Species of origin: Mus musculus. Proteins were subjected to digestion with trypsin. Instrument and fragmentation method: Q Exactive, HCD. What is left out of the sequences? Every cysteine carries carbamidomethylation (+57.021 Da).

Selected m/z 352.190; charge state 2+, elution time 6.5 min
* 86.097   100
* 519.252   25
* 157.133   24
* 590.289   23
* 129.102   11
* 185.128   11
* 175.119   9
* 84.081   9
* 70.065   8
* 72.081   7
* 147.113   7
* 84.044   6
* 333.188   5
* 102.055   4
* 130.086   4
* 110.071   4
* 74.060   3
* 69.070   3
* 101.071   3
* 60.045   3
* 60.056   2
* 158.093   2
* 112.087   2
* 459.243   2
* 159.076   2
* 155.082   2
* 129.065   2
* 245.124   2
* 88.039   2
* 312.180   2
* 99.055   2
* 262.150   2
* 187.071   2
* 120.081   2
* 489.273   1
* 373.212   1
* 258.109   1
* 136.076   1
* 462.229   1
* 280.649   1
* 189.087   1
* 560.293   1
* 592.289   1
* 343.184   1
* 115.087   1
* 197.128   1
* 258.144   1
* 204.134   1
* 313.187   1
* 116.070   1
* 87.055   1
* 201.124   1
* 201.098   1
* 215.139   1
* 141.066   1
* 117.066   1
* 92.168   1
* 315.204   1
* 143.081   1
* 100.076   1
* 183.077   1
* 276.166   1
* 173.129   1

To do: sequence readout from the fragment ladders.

In neutral form, the 2+ precursor at m/z 352.190 has a mass of 702.365 Da.

Starting from water plus a proton (19.018), the y series reads from the C-terminus:
y1 175.119: +156.101 = R
y2 262.150: +87.031 = S
y3 333.188: +71.038 = A
y4 462.229: +129.041 = E
y5 519.252: +57.023 = G
y6 590.289: +71.037 = A
Spacing between the final y ion and MH+: 113.08 = L/I

Peptide matched to the spectrum: IAGEASR, computed mass 702.366 Da. Telling L from I takes more than these masses.

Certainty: 99%
Fragment matches: 175.119 = y1; 262.150 = y2; 333.188 = y3; 462.229 = y4; 519.252 = y5; 590.289 = y6; 185.128 = b2; 158.093 = y1-NH3; 245.124 = y2-NH3; 157.133 = a2; 343.184 = precursor-H2O++; 101.071 = internal AG-CO; 129.065 = internal AG; 141.066 = internal AS-H2O; 159.076 = internal AS; 187.071 = internal GE; 258.109 = internal AGE; 60.045 = Imm-S; 84.044 = Imm-E-H2O; 86.097 = Imm-L/I; 102.055 = Imm-E; 112.087 = Imm-R-NH3